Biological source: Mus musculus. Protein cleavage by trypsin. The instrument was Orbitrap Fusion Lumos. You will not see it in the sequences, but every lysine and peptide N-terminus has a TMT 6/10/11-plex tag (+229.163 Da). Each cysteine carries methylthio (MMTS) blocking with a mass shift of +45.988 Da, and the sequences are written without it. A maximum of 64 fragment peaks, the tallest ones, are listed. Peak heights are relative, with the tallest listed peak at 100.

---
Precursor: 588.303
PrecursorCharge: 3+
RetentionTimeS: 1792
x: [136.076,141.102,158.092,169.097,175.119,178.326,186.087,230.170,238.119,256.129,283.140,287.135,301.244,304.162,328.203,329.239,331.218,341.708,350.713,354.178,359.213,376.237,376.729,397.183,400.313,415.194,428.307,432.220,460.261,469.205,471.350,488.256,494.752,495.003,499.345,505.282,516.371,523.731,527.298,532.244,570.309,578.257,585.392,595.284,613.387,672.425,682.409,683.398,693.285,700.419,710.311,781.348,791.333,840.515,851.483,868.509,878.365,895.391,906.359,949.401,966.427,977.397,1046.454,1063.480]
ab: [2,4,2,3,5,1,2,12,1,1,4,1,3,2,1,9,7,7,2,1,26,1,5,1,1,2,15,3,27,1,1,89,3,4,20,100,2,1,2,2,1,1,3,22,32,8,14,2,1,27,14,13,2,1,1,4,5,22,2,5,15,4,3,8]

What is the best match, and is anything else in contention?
{"VVANSPANADYQER": "confident"}

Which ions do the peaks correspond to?
y1 +R 175.119, y2 +E 304.162, y3 +Q 432.220, y4 +Y 595.284, y5 +D 710.311, y6 +A 781.348, y7 +N 895.391, y8 +A 966.427, y9 +P 1063.480, y9++ 532.244, b1 +V 329.239, b2 +V 428.307, b3 +A 499.345, b4 +N 613.387, b5 +S 700.419, b7 +PA 868.509, y1-NH3 158.092, y2-NH3 287.135, y3-NH3 415.194, y4-NH3 578.257, y5-NH3 693.285, y7-NH3 878.365, y8-NH3 949.401, y9-NH3 1046.454, y9-NH3++ 523.731, b5-H2O 682.409, b5-NH3 683.398, b7-NH3 851.483, a1 301.244, a2 400.313, a3 471.350, a4 585.392, a5 672.425, a7 840.515, PA-CO internal 141.102, PA internal 169.097, AN internal 186.087, SPA-H2O internal 238.119, SPA internal 256.129, PAN internal 283.140, PANA internal 354.178, PANAD internal 469.205, Imm-Y 136.076, tag ion 230.170

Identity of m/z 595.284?
m/z 595.284 = y4; the last 4 residues (YQER), charge 1+.